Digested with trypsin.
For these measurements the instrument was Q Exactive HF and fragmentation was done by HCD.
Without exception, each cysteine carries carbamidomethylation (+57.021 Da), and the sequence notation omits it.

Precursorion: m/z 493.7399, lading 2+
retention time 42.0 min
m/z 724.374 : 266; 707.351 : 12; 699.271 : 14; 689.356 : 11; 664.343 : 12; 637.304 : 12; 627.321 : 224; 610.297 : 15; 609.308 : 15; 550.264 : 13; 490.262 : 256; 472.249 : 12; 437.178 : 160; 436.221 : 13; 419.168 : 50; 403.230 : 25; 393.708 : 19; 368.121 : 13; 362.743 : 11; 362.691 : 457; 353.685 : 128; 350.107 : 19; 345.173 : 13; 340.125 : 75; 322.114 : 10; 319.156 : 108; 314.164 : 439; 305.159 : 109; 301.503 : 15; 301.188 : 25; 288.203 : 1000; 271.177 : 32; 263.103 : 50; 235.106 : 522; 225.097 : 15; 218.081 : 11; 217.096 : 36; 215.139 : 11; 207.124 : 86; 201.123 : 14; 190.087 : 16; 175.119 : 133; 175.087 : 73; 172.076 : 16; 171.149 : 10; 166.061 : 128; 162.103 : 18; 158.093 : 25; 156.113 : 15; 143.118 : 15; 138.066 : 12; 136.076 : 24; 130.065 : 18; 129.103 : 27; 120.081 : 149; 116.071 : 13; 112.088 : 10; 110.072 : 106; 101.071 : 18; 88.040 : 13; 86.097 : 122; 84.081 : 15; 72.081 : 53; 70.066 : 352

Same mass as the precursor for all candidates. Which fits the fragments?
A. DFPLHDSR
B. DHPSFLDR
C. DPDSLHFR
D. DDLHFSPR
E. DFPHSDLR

Candidate E, DFPHSDLR.

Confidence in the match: secure
Assigned peaks: 70.07 P immonium, 86.10 L/I immonium, 88.04 a1, 110.07 H immonium, 112.09 R-NH3 immonium, 120.08 F immonium, 158.09 y1-NH3, 175.12 y1, 225.10 internal-HS, 235.11 a2, 263.10 b2, 271.18 y2-NH3, 288.20 y2, 305.16 y5-H2O^2+, 314.16 y5^2+, 322.11 internal-HSD-H2O, 340.13 internal-HSD, 353.69 y6-H2O^2+, 362.69 y6^2+, 403.23 y3, 436.22 y7^2+, 437.18 internal-PHSD, 472.25 y4-H2O, 490.26 y4, 550.26 internal-PHSDL, 609.31 y5-H2O, 610.30 y5-NH3, 627.32 y5, 699.27 b6, 707.35 y6-NH3, 724.37 y6